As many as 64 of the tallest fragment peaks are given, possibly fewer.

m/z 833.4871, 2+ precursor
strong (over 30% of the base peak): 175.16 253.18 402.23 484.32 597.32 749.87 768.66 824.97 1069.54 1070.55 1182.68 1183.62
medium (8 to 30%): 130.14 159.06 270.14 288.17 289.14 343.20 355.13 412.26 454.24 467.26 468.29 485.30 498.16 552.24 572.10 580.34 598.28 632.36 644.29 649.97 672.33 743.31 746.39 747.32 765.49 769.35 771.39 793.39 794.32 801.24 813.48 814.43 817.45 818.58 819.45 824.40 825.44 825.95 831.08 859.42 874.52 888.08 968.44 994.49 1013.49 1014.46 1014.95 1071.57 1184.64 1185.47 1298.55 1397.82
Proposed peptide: LRVDLPVNSPSLISR
P(correct): 0.99
Alternatives: nothing close
Chemical formula: C73H128N22O22
Calculated monoisotopic mass: 1664.9574 Da
Explained intensity: 36%
Backbone bonds with an ion: 7 of 14
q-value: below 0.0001
Protein match: ATP-dependent zinc metalloprotease FtsH (ftsH, Q10W04)
Residues: 85-99
Taxon: Trichodesmium erythraeum
Residues whose order the peaks leave open: L1-R2, V3-D4, P6-V7, P10-S14
Marked peaks: 175.16 (y1), 253.18 (b2-NH3), 270.14 (b2), 454.24 (b8++), 467.26 (b4-NH3), 484.32 (b4), 485.30 (b4 13C), 580.34 (b5-NH3), 597.32 (b5), 672.33 (y6), 746.39 (b14++), 765.49 (a7), 793.39 (b7), 824.40 (parent-H2O++), 994.49 (b9), 1069.54 (y10), 1182.68 (y11)

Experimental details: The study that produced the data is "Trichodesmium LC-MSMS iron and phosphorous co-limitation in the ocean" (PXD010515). Source species: Trichodesmium erythraeum IMS101. Experimental condition: strain: IMS101. Digestion enzyme: trypsin. Instrument | Orbitrap Fusion. Fragment m/z values are accurate only to about 0.5.